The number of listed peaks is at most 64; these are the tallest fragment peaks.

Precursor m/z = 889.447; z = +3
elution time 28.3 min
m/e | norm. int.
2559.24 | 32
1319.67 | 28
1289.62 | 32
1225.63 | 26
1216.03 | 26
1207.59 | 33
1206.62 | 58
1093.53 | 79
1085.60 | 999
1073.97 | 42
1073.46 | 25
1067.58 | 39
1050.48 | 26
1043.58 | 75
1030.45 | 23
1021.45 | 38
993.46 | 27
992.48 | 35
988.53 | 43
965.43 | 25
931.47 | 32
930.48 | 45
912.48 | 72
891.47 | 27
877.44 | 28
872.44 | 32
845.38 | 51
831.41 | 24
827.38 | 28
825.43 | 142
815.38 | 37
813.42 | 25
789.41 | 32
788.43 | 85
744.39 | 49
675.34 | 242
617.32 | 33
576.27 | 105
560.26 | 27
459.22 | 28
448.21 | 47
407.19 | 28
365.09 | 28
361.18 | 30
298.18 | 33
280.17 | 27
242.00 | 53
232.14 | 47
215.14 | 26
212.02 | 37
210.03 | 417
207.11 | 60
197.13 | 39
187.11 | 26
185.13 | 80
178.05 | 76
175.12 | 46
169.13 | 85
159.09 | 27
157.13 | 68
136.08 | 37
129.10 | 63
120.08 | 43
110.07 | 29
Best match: AIIGSSSQSVLSSC(cam)GM(ox)PVTIVQSEGR
Conf.: 99%
Calculated monoisotopic mass: 2665.3051 Da | Cleavages seen: 14 of 25 | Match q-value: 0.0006 | Taxon: Acanthamoeba castellanii
Fragment assignments: y1 +R = 175.12; y2 +G = 232.14; y3 +E = 361.18; y4 +S = 448.21; y5 +Q = 576.27; y6 +V = 675.34; y7 +I = 788.43; y9 +VT = 988.53; y10 +P = 1085.60; b2 +AI = 185.13; b8 = 744.39; b9 +S = 831.41; b10 +V = 930.48; b11 +L = 1043.58; y8-NH3 = 872.44; y10-H2O = 1067.58; y25-NH3 2+ = 1289.62; b9-H2O = 813.42; b10-H2O = 912.48; a2 = 157.13; PV-CO internal = 169.13; SV internal = 187.11; PV internal = 197.13; TI internal = 215.14; PVT-H2O internal = 280.17; PVT internal = 298.18; C(cam)GM(ox) internal = 365.09

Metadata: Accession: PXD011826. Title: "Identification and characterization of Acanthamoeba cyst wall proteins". organism=Acanthamoeba castellanii str. Neff. Conditions of this sample: strain: Neff; material: purified mature cyst walls. Cleavage enzyme: trypsin.